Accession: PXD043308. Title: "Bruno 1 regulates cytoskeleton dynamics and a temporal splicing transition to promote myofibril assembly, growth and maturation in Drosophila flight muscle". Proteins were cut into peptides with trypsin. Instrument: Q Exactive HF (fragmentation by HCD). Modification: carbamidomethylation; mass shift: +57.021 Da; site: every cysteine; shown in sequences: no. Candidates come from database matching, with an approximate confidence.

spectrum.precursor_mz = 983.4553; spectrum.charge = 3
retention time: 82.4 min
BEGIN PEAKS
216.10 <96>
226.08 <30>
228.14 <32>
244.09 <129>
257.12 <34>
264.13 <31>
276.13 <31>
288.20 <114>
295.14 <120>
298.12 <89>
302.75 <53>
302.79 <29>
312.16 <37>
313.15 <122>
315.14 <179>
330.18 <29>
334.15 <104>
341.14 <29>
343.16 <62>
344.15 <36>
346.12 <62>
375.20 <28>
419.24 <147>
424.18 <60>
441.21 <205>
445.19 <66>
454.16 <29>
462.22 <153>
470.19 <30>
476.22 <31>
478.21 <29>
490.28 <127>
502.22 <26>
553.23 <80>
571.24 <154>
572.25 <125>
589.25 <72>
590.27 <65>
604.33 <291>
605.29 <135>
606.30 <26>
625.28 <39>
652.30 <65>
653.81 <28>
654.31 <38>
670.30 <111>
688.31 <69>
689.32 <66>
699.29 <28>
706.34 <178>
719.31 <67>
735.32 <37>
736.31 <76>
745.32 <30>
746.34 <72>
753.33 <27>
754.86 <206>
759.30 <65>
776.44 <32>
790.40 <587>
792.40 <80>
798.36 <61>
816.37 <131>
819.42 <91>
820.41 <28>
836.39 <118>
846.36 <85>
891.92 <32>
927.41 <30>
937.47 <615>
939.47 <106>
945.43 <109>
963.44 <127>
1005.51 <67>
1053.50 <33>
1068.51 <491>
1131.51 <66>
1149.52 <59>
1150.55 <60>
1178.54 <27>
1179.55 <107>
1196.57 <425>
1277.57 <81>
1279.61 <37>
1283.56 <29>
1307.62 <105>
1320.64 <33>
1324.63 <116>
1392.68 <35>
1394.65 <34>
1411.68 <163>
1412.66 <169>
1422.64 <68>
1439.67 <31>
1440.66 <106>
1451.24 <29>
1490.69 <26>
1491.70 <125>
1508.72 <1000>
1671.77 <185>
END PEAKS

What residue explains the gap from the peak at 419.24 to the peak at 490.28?
Taking the difference yields 71.04, in agreement with alanine (A), residue mass 71.04.

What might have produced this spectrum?
1) VTEDGSVQFWQYPSQQMFWNAMLR, probability 0.99

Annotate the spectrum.
216.10 (internal SQ) | 228.14 (internal VQ) | 257.12 (internal QQ) | 276.13 (internal QF) | 288.20 (y2) | 295.14 (internal PSQ-H2O) | 312.16 (b3-H2O) | 313.15 (internal PSQ) | 315.14 (internal WQ) | 334.15 (internal FW) | 344.15 (internal SQQ) | 346.12 (internal TED) | 375.20 (internal VQF) | 419.24 (y3) | 441.21 (internal PSQQ) | 445.19 (b4) | 462.22 (internal QFW) | 476.22 (internal QYPS) | 478.21 (internal WQY) | 490.28 (y4) | 502.22 (b5) | 571.24 (b6-H2O) | 572.25 (internal PSQQM) | 589.25 (b6) | 590.27 (y9-NH3^2) | 604.33 (y5) | 625.28 (internal FWQY) | 654.31 (y10-NH3^2) | 670.30 (b7-H2O) | 688.31 (b7) | 706.34 (y11^2) | 719.31 (internal PSQQMF) | 746.34 (y12-NH3^2) | 754.86 (y12^2) | 790.40 (y6) | 798.36 (b8-H2O) | 816.37 (b8) | 836.39 (y13^2) | 891.92 (y14-NH3^2) | 937.47 (y7) | 945.43 (b9-H2O) | 963.44 (b9) | 1068.51 (y8) | 1131.51 (b10-H2O) | 1149.52 (b10) | 1179.55 (y9-NH3) | 1196.57 (y9) | 1277.57 (b11) | 1307.62 (y10-NH3) | 1324.63 (y10) | 1394.65 (y11-NH3) | 1411.68 (y11) | 1422.64 (b12-H2O) | 1440.66 (b12) | 1490.69 (y12-H2O) | 1491.70 (y12-NH3) | 1508.72 (y12) | 1671.77 (y13)